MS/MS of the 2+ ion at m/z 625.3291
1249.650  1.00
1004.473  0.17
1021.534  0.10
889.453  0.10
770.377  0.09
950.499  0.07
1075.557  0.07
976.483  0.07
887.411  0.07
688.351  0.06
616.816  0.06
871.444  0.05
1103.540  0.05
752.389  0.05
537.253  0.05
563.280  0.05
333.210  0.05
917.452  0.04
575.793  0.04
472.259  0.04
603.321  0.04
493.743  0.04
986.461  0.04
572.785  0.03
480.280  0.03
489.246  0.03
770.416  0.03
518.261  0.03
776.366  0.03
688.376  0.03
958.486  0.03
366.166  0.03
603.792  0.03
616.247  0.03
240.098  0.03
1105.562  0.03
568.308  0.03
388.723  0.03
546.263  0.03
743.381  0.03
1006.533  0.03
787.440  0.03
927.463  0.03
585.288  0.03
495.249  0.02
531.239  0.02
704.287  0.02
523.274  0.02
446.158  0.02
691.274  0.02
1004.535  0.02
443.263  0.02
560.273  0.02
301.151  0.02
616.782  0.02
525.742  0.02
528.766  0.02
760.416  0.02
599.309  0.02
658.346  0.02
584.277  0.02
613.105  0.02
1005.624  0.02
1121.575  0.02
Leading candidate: VESRNPSFSVK
Assignment confidence: confident
Mods: none | Molecular formula: C54H88N16O18 | Calculated monoisotopic mass: 1248.6463 Da | From protein: Cysteine synthase A (cysK, P0ABK6) | Precursor neutral mass: 1248.644 Da | Stretches of unproven order: S3-S7
Peak annotations:
m/z 333.21: y_3
m/z 480.28: y_4
m/z 493.74: b_9-H2O²⁺
m/z 518.26: int. PSFSV
m/z 575.79: y_10²⁺
m/z 616.82: prec-NH3²⁺
m/z 770.38: b_7
m/z 889.45: a_8
m/z 917.45: b_8
m/z 976.48: a_9
m/z 986.46: b_9-H2O
m/z 1004.47: b_9
m/z 1021.53: y_9
m/z 1103.54: b_10
m/z 1249.65: prec

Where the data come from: Species listed for the study: Saccharomyces cerevisiae and Escherichia coli str. K-12 substr. W3110. Conditions of this sample: extract: newly synthesised protein eluate (amino acid-blocked streptavidin beads). Digest: trypsin. The experiment used Bruker Daltonics timsTOF series as its mass spectrometer.